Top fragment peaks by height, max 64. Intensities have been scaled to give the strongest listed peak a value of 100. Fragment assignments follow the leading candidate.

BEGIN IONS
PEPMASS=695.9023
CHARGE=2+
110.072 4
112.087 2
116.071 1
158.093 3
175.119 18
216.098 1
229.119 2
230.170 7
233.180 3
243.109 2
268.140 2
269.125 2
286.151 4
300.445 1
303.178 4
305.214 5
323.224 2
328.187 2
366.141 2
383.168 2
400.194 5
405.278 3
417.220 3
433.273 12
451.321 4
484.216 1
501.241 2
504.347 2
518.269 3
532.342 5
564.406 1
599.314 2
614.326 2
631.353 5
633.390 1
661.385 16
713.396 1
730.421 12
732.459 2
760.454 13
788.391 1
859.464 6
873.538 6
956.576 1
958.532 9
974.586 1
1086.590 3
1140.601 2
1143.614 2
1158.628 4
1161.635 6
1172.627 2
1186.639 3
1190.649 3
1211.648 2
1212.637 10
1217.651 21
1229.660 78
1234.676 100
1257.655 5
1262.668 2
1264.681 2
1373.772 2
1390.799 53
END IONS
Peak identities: 175.119 y1; 303.178 y2; 417.220 y3; 518.269 y4; 631.353 y5; 730.421 y6; 859.464 y7; 958.532 y8; 433.273 b1; 532.342 b2; 661.385 b3; 760.454 b4; 873.538 b5; 974.586 b6; 158.093 y1-NH3; 286.151 y2-NH3; 400.194 y3-NH3; 501.241 y4-NH3; 614.326 y5-NH3; 713.396 y6-NH3; 956.576 b6-H2O; 405.278 a1; 504.347 a2; 633.390 a3; 732.459 a4; 1390.799 p; 328.187 int. VEV; 112.087 immonium R-NH3; 305.214 whole tag
First choice: [+304.2071]-QVEVLTNQR
How sure: very strong, 99%
Close rivals: none
Modified residues: a TMTpro tag on the N-terminus
Molecular formula: C53[13C]7H104N16[15N]2O19
Calculated mass: 1389.7901 Da
Precursor mass error: -0.0 ppm
Backbone bonds with an ion: 8 of 8
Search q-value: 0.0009
Taxon: Homo sapiens
Precursor neutral mass: 1389.790 Da

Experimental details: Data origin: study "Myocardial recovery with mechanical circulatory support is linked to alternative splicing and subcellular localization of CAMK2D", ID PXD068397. The sample was prepared from Homo sapiens. Cleaved with trypsin. Spectra were acquired on Q Exactive HF-X. These are deconvoluted peaks, so an ion of higher charge, the precursor included, can appear at its 1+ m/z.